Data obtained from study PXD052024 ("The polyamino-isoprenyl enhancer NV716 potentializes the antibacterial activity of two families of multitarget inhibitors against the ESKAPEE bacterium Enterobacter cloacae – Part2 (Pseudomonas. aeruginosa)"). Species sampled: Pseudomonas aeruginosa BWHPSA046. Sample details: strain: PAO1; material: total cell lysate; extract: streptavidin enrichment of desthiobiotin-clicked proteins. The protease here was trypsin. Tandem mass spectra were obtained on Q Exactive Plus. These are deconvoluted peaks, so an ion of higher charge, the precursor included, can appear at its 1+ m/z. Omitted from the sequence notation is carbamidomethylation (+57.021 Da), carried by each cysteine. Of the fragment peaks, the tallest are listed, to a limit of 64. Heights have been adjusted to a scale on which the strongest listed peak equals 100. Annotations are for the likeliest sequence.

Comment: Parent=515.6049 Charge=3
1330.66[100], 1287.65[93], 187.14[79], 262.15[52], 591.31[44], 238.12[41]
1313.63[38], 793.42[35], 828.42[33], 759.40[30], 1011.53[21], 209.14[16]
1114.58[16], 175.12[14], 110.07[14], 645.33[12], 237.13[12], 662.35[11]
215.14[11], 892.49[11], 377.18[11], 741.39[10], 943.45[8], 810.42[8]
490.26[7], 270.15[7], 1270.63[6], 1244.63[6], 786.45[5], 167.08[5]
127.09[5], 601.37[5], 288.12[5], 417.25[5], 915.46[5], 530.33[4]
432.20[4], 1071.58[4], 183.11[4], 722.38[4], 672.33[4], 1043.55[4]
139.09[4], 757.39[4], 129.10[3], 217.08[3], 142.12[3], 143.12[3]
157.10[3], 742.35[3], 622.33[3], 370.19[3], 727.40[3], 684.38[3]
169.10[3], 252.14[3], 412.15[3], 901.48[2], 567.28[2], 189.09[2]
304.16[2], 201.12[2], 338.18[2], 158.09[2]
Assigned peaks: 175.12 (y1 +R), 432.20 (y3 +PC), 645.33 (y5 +GR), 1043.55 (y8 +LK(carb)N), 1114.58 (y9 +A), 622.33 (y10^2+ +E), 1330.66 (y11 +S), 722.38 (y12^2+ +I), 215.14 (b2 +TI), 786.45 (b7), 158.09 (y1-NH3), 742.35 (y6-NH3), 1313.63 (y11-NH3), 187.14 (a2), 288.12 (internal SEA)
Candidate: TISEALK(carb)NGRPCR
Posterior probability: 80%
Not ruled out: none close
Precursor neutral mass: 1543.793 Da